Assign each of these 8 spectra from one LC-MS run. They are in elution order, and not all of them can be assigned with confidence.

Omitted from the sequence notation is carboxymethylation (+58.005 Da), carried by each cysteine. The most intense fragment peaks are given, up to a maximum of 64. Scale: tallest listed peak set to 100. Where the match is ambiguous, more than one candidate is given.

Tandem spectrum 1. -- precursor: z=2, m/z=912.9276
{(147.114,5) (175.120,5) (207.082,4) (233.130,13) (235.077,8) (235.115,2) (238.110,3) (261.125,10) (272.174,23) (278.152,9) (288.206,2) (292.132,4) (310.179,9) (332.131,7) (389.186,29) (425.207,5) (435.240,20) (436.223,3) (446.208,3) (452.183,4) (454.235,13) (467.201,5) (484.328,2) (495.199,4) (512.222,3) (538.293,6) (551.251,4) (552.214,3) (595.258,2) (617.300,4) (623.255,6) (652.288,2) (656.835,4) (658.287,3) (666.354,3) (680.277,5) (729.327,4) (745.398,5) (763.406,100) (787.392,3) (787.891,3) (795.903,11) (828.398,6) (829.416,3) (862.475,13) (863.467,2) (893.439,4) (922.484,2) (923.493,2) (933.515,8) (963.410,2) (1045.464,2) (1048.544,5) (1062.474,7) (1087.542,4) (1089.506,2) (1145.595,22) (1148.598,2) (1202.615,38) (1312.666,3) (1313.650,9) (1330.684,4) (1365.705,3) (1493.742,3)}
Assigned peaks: 147.114 [y(1) +K]; 310.179 [y(2) +Y]; 425.207 [y(3) +D]; 538.293 [y(4) +L]; 666.354 [y(6) +GA]; 763.406 [y(7) +P]; 862.475 [y(8) +V]; 933.515 [y(9) +A]; 1048.544 [y(10) +D]; 1145.595 [y(11) +P]; 1202.615 [y(12) +G]; 1330.684 [y(13) +Q]; 1493.742 [y(14) +Y]; 795.903 [y(15)²⁺ +P]; 235.077 [b(2) +M[Dioxidation]A]; 332.131 [b(3) +P]; 495.199 [b(4) +Y]; 623.255 [b(5) +Q]; 680.277 [b(6) +G]; 1062.474 [b(10)]; 745.398 [y(7)-H2O]; 1312.666 [y(13)-H2O]; 1313.650 [y(13)-NH3]; 656.835 [y(13)-H2O²⁺]; 787.392 [y(15)-NH3²⁺]; 207.082 [a(2)]; 467.201 [a(4)]; 595.258 [a(5)]; 233.130 [PY-CO internal]; 261.125 [PY internal]; 292.132 [YQ internal]; 389.186 [PYQ internal]; 446.208 [PYQG internal]; 454.235 [PGALD internal]; 617.300 [PGALDY internal]; 658.287 [PYQGPD internal]; 787.891 [y(15)-NH3²⁺ iso1]
Likeliest peptide: M[Dioxidation]APYQGPDAVPGALDYK
Probability correct: 85%
Other possibilities: -
Mods: dioxidation on M1
Formula: C81H121N19O27S
Precursor error: +0.4 ppm
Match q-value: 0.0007

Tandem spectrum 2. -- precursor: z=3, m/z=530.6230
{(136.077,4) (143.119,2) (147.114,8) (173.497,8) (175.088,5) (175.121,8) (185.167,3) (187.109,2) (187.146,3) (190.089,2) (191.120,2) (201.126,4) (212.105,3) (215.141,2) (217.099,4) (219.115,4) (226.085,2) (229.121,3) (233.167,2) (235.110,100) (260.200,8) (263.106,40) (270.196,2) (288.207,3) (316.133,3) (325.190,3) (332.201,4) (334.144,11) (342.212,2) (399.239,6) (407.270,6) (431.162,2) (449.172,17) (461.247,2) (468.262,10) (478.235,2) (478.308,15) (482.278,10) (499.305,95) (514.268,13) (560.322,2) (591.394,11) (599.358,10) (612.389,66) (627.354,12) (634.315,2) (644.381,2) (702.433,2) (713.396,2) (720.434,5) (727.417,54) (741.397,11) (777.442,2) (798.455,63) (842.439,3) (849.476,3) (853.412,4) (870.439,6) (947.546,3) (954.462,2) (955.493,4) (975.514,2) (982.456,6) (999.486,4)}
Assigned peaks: 147.114 [y(1) +K]; 260.200 [y(2) +L]; 407.270 [y(3) +F]; 478.308 [y(4) +A]; 591.394 [y(5) +I]; 720.434 [y(6) +E]; 849.476 [y(7) +E]; 270.196 [b(2) +RI]; 399.239 [b(3) +E]; 514.268 [b(4) +S[Formyl]]; 627.354 [b(5) +L]; 741.397 [b(6) +N]; 870.439 [b(7) +E]; 999.486 [b(8) +E]; 702.433 [y(6)-H2O]; 191.120 [b(3)-H2O²⁺]; 853.412 [b(7)-NH3]; 982.456 [b(8)-NH3]; 599.358 [a(5)]
Likeliest peptide: RIES[Formyl]LNEEIAFLK
Probability correct: 90%
Other possibilities: -
Mods: formylation on S4
Formula: C71H116N18O23
Precursor error: +0.7 ppm
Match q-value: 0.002

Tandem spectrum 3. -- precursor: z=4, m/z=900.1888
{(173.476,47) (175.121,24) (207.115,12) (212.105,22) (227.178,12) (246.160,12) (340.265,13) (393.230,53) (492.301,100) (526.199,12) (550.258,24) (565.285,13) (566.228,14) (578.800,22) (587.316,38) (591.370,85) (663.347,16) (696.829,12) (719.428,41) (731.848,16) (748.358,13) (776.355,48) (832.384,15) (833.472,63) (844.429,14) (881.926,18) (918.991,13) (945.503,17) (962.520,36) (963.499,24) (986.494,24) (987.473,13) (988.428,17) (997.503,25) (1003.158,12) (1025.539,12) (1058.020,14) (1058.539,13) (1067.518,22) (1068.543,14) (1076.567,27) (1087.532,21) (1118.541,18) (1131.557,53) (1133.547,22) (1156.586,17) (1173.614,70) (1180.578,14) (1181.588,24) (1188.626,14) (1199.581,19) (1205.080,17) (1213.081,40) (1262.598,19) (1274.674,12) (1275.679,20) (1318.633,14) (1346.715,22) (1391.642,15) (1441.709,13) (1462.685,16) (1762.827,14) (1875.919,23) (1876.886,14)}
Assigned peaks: 175.121 [y(1) +R]; 246.160 [y(2) +A]; 393.230 [y(3) +F]; 492.301 [y(4) +V]; 591.370 [y(5) +V]; 719.428 [y(6) +Q]; 833.472 [y(7) +N]; 962.520 [y(8) +E]; 1076.567 [y(9) +N]; 1173.614 [y(10) +P]; 587.316 [y(10)²⁺]; 1068.543 [y(18)²⁺]; 526.199 [b(4)]; 776.355 [b(6) +LH]; 986.494 [b(8) +PI]; 1133.547 [b(9) +F]; 1262.598 [b(10) +E]; 1391.642 [b(11) +E]; 1462.685 [b(12) +A]; 731.848 [b(12)²⁺]; 832.384 [b(14)²⁺ +SN]; 1762.827 [b(15) +V]; 881.926 [b(15)²⁺]; 1875.919 [b(16) +I]; 1131.557 [b(19)²⁺ +KEE]; 1213.081 [b(20)²⁺ +Y]; 1318.633 [b(22)²⁺ +PN]; 1003.158 [b(25)³⁺ +ENQ]; 945.503 [y(8)-NH3]; 1058.539 [y(9)-H2O]; 1156.586 [y(10)-NH3]; 578.800 [y(10)-NH3²⁺]; 1058.020 [b(18)-H2O²⁺]; 207.115 [a(2)]; 748.358 [a(6)]; 212.105 [PN internal]; 550.258 [KEEY internal]
Likeliest peptide: FSQM[Dioxidation]LHPIFEEASNVIKEEYPNENQVVFAR
Probability correct: 85%
Other possibilities: -
Mods: dioxidation on M4
Formula: C161H241N41O51S
Precursor error: +0.4 ppm
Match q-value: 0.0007

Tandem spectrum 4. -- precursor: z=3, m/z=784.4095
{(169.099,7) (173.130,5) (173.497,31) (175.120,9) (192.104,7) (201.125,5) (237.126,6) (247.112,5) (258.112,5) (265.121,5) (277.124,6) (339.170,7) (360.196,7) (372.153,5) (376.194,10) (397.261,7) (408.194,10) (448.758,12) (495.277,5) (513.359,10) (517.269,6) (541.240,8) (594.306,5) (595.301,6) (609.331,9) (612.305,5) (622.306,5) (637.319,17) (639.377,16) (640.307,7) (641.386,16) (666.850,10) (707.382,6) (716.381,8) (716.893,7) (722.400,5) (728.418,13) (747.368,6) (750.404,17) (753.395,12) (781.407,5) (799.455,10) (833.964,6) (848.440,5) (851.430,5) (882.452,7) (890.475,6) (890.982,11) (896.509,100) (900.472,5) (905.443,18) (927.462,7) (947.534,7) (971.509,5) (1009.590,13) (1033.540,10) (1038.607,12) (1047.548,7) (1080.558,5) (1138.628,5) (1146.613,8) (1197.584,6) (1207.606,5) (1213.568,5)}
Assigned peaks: 397.261 [y(3) +HIK]; 641.386 [y(5) +PF]; 728.418 [y(6) +S]; 799.455 [y(7) +A]; 896.509 [y(8) +P]; 448.758 [y(8)²⁺]; 1009.590 [y(9) +I]; 1138.628 [y(10) +E]; 265.121 [b(2) +YT]; 541.240 [b(4) +IM[Dioxidation]]; 640.307 [b(5) +V]; 753.395 [b(6) +L]; 900.472 [b(7) +F]; 971.509 [b(8) +A]; 247.112 [b(2)-H2O]; 360.196 [b(3)-H2O]; 622.306 [b(5)-H2O]; 882.452 [b(7)-H2O]; 237.126 [a(2)]; 372.153 [NQE internal]; 376.194 [IM[Dioxidation]V internal]; 495.277 [PFHI internal]; 637.319 [PASPFH internal]
Likeliest peptide: YTIM[Dioxidation]VLFANQEIPASPFHIK
Probability correct: 90%
Other possibilities: -
Mods: dioxidation on M4
Formula: C110H167N25O30S
Precursor error: +1.5 ppm
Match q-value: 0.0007

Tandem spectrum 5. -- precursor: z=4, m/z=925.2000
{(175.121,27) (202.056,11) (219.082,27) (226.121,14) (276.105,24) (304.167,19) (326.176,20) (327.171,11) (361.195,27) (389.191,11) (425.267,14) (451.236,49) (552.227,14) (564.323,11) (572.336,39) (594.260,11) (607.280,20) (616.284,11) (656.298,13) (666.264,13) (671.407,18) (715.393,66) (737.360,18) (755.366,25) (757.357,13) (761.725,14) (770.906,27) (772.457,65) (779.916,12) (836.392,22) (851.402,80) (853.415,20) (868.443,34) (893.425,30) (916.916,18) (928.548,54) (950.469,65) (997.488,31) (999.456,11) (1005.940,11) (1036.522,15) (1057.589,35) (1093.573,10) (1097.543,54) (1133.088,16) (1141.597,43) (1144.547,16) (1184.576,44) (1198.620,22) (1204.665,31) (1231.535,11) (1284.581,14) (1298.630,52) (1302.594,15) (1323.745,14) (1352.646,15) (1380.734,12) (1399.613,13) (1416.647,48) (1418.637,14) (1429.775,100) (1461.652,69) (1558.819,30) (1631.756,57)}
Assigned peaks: 175.121 [y(1) +R]; 425.267 [y(3) +HI]; 572.336 [y(4) +F]; 671.407 [y(5) +V]; 772.457 [y(6) +T]; 928.548 [y(8) +GV]; 1057.589 [y(9) +E]; 1204.665 [y(10) +F]; 1429.775 [y(13) +PGA]; 715.393 [y(13)²⁺]; 1558.819 [y(14) +E]; 779.916 [y(14)²⁺]; 1036.522 [y(19)²⁺]; 1141.597 [y(21)²⁺ +PL]; 1198.620 [y(22)²⁺ +N]; 656.298 [b(6)]; 755.366 [b(7) +V]; 868.443 [b(8) +L]; 997.488 [b(9) +E]; 616.284 [b(11)²⁺ +M[Oxidation]S]; 1302.594 [b(12) +A]; 1416.647 [b(13) +N]; 757.357 [b(14)²⁺ +P]; 770.906 [y(14)-H2O²⁺]; 1133.088 [y(21)-NH3²⁺]; 607.280 [b(11)-H2O²⁺]; 1284.581 [b(12)-H2O]; 1352.646 [b(13)-CH4SO]; 1399.613 [b(13)-NH3]; 226.121 [PGA internal]; 326.176 [PLD internal]
Likeliest peptide: GM[Dioxidation]NALHVLEM[Oxidation]SANPLDNNGIEPGAFEGVTVFHIR
Probability correct: 80%
Other possibilities: -

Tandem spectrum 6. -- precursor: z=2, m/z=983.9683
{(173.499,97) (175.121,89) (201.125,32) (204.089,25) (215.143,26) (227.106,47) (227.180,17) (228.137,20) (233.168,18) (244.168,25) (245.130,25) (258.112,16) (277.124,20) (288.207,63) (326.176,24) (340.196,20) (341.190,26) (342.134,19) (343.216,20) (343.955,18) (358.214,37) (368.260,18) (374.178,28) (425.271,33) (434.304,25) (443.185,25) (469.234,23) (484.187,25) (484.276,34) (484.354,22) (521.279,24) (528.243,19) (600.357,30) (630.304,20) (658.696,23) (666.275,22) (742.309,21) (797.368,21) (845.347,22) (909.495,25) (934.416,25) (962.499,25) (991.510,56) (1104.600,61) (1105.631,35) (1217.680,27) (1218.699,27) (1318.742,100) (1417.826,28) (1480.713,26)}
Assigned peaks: 244.168 [y(2) +PK]; 358.214 [y(3) +N]; 521.279 [y(4) +Y]; 991.510 [y(8)]; 1104.600 [y(9) +L]; 1217.680 [y(10) +L]; 1318.742 [y(11) +T]; 1417.826 [y(12) +V]; 341.190 [y(3)-NH3]; 845.347 [b(8)-H2O]
Likeliest peptide: N[Deamidated]GDTCVTLLDLELYNPK
Probability correct: 90%
Other possibilities: -
Mods: deamidation on N1
Formula: C85H135N19O32S
Precursor error: -1.1 ppm

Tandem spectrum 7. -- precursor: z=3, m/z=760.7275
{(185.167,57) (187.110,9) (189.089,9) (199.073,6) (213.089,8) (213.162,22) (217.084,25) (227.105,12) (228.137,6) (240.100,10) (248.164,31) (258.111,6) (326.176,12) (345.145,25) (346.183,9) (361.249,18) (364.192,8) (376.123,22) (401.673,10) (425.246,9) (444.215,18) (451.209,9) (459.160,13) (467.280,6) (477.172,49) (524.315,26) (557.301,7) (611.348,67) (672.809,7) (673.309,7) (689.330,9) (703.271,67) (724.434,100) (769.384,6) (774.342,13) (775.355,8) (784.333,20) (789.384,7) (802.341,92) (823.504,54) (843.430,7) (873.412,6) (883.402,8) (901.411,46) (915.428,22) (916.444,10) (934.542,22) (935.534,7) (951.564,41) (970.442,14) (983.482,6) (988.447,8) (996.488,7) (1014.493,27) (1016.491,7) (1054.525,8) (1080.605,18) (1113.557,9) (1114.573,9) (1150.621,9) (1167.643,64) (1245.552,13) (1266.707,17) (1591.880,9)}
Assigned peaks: 248.164 [y(2) +TK]; 361.249 [y(3) +L]; 524.315 [y(4) +Y]; 611.348 [y(5) +S]; 724.434 [y(6) +I]; 823.504 [y(7) +V]; 951.564 [y(8) +Q]; 1080.605 [y(9) +E]; 1167.643 [y(10) +S]; 1266.707 [y(11) +V]; 1591.880 [y(14) +PEV]; 213.162 [b(2) +LV]; 425.246 [b(4) +PD]; 689.330 [b(6) +M[Dioxidation]T]; 915.428 [b(8) +PE]; 1014.493 [b(9) +V]; 1113.557 [b(10) +V]; 934.542 [y(8)-NH3]; 467.280 [y(8)-H2O²⁺]; 1150.621 [y(10)-NH3]; 996.488 [b(9)-H2O]; 185.167 [a(2)]; 187.110 [VS internal]; 189.089 [SE-CO internal]; 199.073 [SE-H2O internal]; 213.089 [PD internal]; 217.084 [SE internal]; 227.105 [PE internal]; 228.137 [QV internal]; 240.100 [EQ-H2O internal]; 258.111 [EQ internal]; 326.176 [PEV internal]; 345.145 [SEQ internal]; 346.183 [ISY-H2O internal]; 364.192 [ISY internal]; 376.123 [PDM[Dioxidation] internal]; 444.215 [VSEQ internal]; 477.172 [PDM[Dioxidation]T internal]; 703.271 [PDM[Dioxidation]TPE internal]
Likeliest peptide: LVPDM[Dioxidation]TPEVVSEQVISYLTK
Probability correct: 85%
Other possibilities: -
Mods: dioxidation on M5
Formula: C101H166N22O35S
Precursor error: +0.0 ppm
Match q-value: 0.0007

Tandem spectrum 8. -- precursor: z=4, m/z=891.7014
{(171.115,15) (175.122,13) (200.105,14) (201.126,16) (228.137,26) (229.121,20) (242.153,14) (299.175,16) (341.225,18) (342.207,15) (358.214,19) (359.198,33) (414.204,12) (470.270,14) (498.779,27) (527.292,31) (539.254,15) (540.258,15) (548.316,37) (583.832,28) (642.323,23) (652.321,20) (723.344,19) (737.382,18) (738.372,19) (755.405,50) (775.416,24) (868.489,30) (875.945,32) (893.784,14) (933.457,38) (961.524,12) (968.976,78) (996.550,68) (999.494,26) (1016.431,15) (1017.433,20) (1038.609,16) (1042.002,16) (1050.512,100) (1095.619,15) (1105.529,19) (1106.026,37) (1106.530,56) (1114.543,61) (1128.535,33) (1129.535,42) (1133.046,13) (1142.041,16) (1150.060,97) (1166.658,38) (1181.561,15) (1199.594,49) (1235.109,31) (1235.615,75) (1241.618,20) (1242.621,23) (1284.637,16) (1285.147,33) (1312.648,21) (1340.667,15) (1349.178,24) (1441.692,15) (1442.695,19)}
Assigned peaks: 359.198 [y(3) +PN[Deamidated]K]; 875.945 [y(14)²⁺]; 933.457 [y(15)²⁺ +D]; 968.976 [y(16)²⁺ +A]; 1050.512 [y(17)²⁺ +Y]; 1114.543 [y(18)²⁺ +Q]; 1150.060 [y(19)²⁺ +A]; 1199.594 [y(20)²⁺ +V]; 1235.109 [y(21)²⁺ +A]; 1284.637 [y(22)²⁺ +V]; 229.121 [b(2) +LD]; 342.207 [b(3) +I]; 527.292 [b(5) +GQ]; 642.323 [b(6) +D]; 755.405 [b(7) +L]; 868.489 [b(8) +I]; 996.550 [b(9) +Q]; 1095.619 [b(10) +V]; 1166.658 [b(11) +A]; 1042.002 [y(17)-NH3²⁺]; 1105.529 [y(18)-H2O²⁺]; 1106.026 [y(18)-NH3²⁺]; 738.372 [b(7)-NH3]; 201.126 [a(2)]; 171.115 [IG internal]; 200.105 [AQ internal]; 228.137 [QV internal]; 242.153 [IQ internal]; 299.175 [IGQ internal]; 341.225 [IQV internal]; 414.204 [DIGQ internal]; 470.270 [QDLI internal]; 1106.530 [y(18)-NH3²⁺ iso1]; 1235.615 [y(21)²⁺ iso1]; 1285.147 [y(22)²⁺ iso1]
Likeliest peptide: LDIGQDLIQVAVAQYADTVRPEFYFNTHPN[Deamidated]K
Probability correct: 45%
Other possibilities: LDIGQDLIQVAVAQYADTVRPEFYFN[Deamidated]THPNK (confidence 35%)
Positional isomers that this scan does not fully resolve.

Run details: The sample under study is from Sus scrofa. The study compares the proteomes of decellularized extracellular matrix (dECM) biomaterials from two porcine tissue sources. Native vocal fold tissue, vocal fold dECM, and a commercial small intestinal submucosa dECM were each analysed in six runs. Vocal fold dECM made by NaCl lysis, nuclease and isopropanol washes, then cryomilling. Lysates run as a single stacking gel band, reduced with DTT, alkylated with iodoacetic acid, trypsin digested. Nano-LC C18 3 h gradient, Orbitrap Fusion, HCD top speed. Experimental condition: material: small intestinal submucosa; treatment: decellularized (commercial). Protease: trypsin. For these measurements the instrument was Orbitrap Fusion.